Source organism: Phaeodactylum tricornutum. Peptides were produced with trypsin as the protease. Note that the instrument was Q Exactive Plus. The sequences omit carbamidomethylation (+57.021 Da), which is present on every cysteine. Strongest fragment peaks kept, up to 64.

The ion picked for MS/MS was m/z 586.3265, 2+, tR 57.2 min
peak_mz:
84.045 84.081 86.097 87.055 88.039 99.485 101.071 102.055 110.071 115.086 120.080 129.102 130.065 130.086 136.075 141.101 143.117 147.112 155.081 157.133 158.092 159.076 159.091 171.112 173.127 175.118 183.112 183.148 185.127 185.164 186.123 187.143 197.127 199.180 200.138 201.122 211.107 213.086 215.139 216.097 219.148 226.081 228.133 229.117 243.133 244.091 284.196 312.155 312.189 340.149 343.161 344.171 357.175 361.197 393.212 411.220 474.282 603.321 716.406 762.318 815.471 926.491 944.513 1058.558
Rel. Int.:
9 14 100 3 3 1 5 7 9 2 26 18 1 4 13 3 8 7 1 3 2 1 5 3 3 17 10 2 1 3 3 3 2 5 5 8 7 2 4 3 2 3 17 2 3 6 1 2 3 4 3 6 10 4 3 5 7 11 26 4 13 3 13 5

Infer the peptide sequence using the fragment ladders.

The precursor appears at m/z 586.3265 with charge 2+; its neutral mass is 1170.638 Da.

y ladder from the C-terminus, baseline water + proton = 19.018:
y1 175.118: +156.100 = R
y2 361.197: +186.079 = W
y3 474.282: +113.085 = L/I
y4 603.321: +129.039 = E
y5 716.406: +113.085 = L/I
y6 815.471: +99.065 = V
y7 944.513: +129.042 = E
y8 1058.558: +114.045 = N
How far from the last y ion to MH+? 113.09 = L/I

b series, reading in from the N-terminus, initial value a proton (1.007):
b2 228.133: +227.126 = maybe A + R, or L/I + N, or Q + V; order not shown
b3 357.175: +129.042 = E

The peptide in the match is LNEVIEIWR, at 1170.640 Da by calculation. Telling L from I takes more than these masses.

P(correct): 0.99
Labelled peaks:
ion	m/z
y1 +R	175.118
y2 +W	361.197
y3 +I	474.282
y4 +E	603.321
y5 +I	716.406
y6 +V	815.471
y7 +E	944.513
y8 +N	1058.558
b2 +LN	228.133
b3 +E	357.175
y1-NH3	158.092
y2-NH3	344.171
b2-NH3	211.107
b3-NH3	340.149
a2	200.138
int(EV-CO)	201.122
int(IE-CO)	215.139
int(NE-CO)	216.097
int(NE-H2O)	226.081
int(EV)	229.117
int(IE)	243.133
int(NE)	244.091
int(NEV)	343.161
imm E-H2O	84.045
imm L/I	86.097
imm N	87.055
imm E	102.055
imm W	159.091